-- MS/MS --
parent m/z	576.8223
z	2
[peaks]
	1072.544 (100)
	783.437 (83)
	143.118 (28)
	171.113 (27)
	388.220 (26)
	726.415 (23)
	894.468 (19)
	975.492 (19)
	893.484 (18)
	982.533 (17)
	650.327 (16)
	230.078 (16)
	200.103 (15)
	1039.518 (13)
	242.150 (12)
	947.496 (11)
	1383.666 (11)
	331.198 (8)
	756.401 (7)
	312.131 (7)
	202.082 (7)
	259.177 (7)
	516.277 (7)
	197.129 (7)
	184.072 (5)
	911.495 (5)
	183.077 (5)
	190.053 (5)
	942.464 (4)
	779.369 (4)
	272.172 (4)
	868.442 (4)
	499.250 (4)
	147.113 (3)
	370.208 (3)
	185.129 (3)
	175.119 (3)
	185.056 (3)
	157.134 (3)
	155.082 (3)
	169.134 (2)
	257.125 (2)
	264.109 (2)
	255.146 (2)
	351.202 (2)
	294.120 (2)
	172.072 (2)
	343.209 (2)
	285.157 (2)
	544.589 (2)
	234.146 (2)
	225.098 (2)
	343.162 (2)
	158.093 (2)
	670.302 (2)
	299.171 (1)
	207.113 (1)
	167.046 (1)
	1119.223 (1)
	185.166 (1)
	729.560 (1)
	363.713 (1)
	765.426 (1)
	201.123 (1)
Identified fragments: 147.113 = y1 | 234.146 = y2 | 331.198 = y3 | 388.220 = y4 | 516.277 = y5 | 726.415 = y7 | 363.713 = y7++ | 783.437 = y8 | 911.495 = y9 | 982.533 = y10 | 171.113 = b2 | 242.150 = b3 | 370.208 = b4 | 765.426 = b8 | 499.250 = y5-NH3 | 893.484 = y9-H2O | 894.468 = y9-NH3 | 143.118 = a2 | 155.082 = int(GP) | 157.134 = int(LA-CO) | 185.129 = int(LA) | 200.103 = int(AQ) | 257.125 = int(AQG) | 299.171 = int(LQG)
Proposed sequence: GLAQGPLQGPSK
Probability: 99%
Lower-ranked matches: -
Mods: none
Calculated mass: 1151.6299 Da
Matched intensity: 52%
Bonds covered: 9 of 11
Source protein: Transcription termination factor 2 (Ttf2, Q5NC05)
Organism: Mus musculus
Measured neutral mass: 1151.630 Da
Order not fixed by the main ion series: G1-L2, P6-L7

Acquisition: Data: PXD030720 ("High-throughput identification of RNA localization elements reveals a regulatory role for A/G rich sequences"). organism=Mus musculus. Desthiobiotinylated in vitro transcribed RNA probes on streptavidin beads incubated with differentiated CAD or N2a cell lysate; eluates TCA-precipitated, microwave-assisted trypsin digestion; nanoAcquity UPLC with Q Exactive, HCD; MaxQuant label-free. Sample conditions: material: RNA pull-down eluate from differentiated neuronal cell lysate; extract: desthiobiotinylated RNA affinity purification. Protease: trypsin. Spectra were acquired on Q Exactive HF. Processing: isotope clusters collapsed and converted to charge 1; other peaks left as measured.